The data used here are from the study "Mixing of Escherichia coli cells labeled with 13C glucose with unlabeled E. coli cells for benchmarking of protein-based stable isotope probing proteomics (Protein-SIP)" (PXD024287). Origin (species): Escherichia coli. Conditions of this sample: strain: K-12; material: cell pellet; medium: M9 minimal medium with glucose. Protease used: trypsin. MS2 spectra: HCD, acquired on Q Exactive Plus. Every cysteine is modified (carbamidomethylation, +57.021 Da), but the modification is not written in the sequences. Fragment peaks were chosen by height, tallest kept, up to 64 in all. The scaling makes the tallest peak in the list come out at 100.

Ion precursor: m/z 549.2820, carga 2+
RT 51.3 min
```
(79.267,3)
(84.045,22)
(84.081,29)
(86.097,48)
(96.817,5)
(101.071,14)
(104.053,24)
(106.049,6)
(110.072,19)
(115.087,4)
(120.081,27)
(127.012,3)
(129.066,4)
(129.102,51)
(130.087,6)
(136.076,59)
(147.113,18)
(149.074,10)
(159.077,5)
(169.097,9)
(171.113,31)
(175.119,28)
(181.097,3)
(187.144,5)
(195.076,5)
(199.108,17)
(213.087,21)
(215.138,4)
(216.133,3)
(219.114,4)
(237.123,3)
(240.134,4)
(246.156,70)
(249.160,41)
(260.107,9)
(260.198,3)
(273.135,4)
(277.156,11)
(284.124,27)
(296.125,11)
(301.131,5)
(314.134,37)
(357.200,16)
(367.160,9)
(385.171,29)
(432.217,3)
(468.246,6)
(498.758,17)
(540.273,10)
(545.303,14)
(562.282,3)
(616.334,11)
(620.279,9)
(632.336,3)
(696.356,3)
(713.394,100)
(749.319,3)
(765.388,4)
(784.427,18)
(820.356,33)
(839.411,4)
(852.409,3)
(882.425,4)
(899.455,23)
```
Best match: TPDAPALADAR (confidence 99%)
Intensity explained: 55%
Cleavages seen: 9 of 10
Protein: Enterobactin synthase component F (entF, Q8XBV9)
Location: 468-478
Protein's organism: Escherichia coli
Assignments:
immonium L/I 86.097
internal AP 169.097
a2 171.113
y1 175.119
b2-H2O 181.097
b2 199.108
internal PD 213.087
internal APA 240.134
y2 246.156
internal PDA 284.124
b3-H2O 296.125
b3 314.134
y7++ 357.200
b4-H2O 367.160
b4 385.171
y4 432.217
internal PALAD 468.246
y10++ 498.758
parent-H2O++ 540.273
y5 545.303
y6 616.334
y7 713.394
y8 784.427
b9 852.409
y9-NH3 882.425
y9 899.455